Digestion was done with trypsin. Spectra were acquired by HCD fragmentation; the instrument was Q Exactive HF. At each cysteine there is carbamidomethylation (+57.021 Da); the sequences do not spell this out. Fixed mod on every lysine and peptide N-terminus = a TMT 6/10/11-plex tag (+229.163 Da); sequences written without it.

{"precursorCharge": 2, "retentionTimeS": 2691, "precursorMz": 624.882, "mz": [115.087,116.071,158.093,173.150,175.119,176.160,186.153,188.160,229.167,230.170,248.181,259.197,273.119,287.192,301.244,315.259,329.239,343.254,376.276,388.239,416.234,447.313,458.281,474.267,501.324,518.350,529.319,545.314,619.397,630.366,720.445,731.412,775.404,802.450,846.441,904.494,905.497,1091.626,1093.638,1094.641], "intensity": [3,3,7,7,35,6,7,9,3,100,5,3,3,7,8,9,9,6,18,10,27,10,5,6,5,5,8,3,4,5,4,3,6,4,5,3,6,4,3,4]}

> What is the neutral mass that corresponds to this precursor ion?
It comes to 1247.749 Da, via (m/z − 1.00728) × 2.

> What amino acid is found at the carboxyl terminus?
Lysine (K)

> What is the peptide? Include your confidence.
GEITTAAK (99%)

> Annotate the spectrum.
376.276: y1; 447.313: y2; 518.350: y3; 619.397: y4; 720.445: y5; 287.192: b1; 416.234: b2; 529.319: b3; 630.366: b4; 731.412: b5; 802.450: b6; 259.197: a1; 388.239: a2; 501.324: a3; 230.170: tag ion

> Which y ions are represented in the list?
y1, y2, y3, y4 and y5.